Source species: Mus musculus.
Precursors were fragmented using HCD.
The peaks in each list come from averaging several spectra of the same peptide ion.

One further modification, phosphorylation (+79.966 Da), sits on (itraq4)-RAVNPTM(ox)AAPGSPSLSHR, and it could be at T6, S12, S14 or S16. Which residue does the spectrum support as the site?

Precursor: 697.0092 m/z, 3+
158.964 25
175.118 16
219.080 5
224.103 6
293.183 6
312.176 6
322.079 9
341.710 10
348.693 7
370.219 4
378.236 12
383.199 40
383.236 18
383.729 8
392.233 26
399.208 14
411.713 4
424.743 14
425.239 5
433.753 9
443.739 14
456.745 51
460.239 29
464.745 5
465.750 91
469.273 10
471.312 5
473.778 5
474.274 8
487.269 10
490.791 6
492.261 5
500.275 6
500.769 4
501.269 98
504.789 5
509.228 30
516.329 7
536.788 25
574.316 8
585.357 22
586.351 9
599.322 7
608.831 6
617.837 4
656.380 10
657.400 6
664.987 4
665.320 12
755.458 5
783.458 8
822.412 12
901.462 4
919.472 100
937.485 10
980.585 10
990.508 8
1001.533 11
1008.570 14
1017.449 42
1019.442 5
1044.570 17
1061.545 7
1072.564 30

The modification is located at S12, i.e. (itraq4)-RAVNPTM(ox)AAPGS(ph)PSLSHR. What is seen for y(6)++ at 348.693 and y(5) at 599.322 fits S12 and does not fit S14. For y(6)++ at 348.693, y(3) at 399.208 and y(5) at 599.322, S12 gives a match and placement on S16 gives none. Placement on S12 fits b(7)++ at 465.750, b(8)++ at 501.269 and y(9) at 1017.449; placement on T6 does not.

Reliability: 90%
Other contenders: (itraq4)-RAVNPTM(ox)AAPGSPS(ph)LSHR (prob. 5%)
Peak assignments for the first candidate: 175.118 y(1), 219.080 int. M(ox)A, 293.183 b(4)++, 312.176 y(2), 322.079 int. PGS(ph), 341.710 b(5)++, 348.693 y(6)++, 383.199 y(7)-H3PO4++, 392.233 b(6)++, 399.208 y(3), 411.713 y(8)-H3PO4++, 456.745 b(7)-H2O++, 460.239 y(9)-H3PO4++, 465.750 b(7)++, 471.312 b(3), 492.261 b(8)-H2O++, 501.269 b(8)++, 509.228 y(9)++, 536.788 b(9)++, 585.357 b(4), 586.351 b(4) iso1, 599.322 y(5), 755.458 a(6), 783.458 b(6), 822.412 y(8)-H3PO4, 919.472 y(9)-H3PO4, 990.508 y(10)-H3PO4, 1001.533 b(8), 1008.570 b(9)-CH4SO, 1017.449 y(9), 1044.570 a(9), 1061.545 y(11)-H3PO4, 1072.564 b(9)